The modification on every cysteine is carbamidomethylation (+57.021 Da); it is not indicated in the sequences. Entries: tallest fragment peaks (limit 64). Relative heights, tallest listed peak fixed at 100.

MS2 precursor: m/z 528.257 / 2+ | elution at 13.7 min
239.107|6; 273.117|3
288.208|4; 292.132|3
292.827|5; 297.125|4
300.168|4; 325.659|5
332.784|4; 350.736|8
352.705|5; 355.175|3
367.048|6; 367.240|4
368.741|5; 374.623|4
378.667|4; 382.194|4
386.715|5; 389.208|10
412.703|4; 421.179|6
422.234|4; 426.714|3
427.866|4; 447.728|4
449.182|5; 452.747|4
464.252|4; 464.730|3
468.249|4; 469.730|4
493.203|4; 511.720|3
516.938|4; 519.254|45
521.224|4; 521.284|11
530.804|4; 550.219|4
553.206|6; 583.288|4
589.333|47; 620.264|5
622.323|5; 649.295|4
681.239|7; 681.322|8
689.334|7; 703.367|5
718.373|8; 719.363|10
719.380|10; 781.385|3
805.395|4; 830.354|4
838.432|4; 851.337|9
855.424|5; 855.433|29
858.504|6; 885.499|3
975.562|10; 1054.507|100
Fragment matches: 389.21 y3 +VDR, 589.33 y5 +TV, 718.37 y6 +E, 855.43 y7 +H, 273.12 y2-NH3, 449.18 b4-H2O, 550.22 b5-H2O, 649.30 b6-H2O, 519.25 p-H2O 2+
Possible peptides:
- EAHETVVDR	near certain
Modifications: none | Chemical formula: C43H70N14O17 | Monoisotopic mass: 1054.5043 Da | Explained intensity: 29% | Bond coverage: 4 of 8 | Organism: Caulobacter vibrioides | Measured neutral mass: 1054.499 Da

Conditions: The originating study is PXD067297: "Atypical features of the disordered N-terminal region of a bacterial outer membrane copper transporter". Sample origin: Caulobacter vibrioides NA1000. The sample: strain: NA1000; medium: PYE. Proteolysis: trypsin. The instrument in this experiment was timsTOF Pro.